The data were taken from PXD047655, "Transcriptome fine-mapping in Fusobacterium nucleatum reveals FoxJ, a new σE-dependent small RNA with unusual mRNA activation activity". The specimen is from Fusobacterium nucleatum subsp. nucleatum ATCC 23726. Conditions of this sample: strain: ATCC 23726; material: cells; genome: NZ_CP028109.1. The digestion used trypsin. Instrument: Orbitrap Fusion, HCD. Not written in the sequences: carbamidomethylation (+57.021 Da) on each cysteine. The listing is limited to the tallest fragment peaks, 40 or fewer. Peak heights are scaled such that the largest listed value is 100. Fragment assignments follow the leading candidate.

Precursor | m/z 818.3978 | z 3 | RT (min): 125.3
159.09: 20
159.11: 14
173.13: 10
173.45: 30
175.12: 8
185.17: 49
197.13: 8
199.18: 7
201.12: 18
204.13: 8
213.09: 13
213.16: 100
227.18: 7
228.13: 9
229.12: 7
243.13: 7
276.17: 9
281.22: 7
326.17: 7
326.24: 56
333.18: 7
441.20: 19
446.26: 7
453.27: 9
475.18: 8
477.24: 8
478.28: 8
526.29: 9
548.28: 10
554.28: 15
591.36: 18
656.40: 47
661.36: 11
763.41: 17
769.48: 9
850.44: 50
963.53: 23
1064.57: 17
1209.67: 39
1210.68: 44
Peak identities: 175.12 -> y_1 +R, 478.28 -> y_4 +FVG, 591.36 -> y_5 +I, 763.41 -> y_7 +GD, 850.44 -> y_8 +S, 963.53 -> y_9 +I, 1064.57 -> y_10 +T, 159.11 -> a_2, 475.18 -> PFDD internal, 159.09 -> immonium W
Best candidate: SVPFDDNNSLNWTISGDIFVGR
Conf.: 90%
Error: +2.3 ppm
Share of listed intensity explained: 24%
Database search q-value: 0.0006
Protein match: Autotransporter beta-domain protein (HMPREF0397_1159, D5RD74)
Residues: 2135-2156
Protein's organism: Fusobacterium nucleatum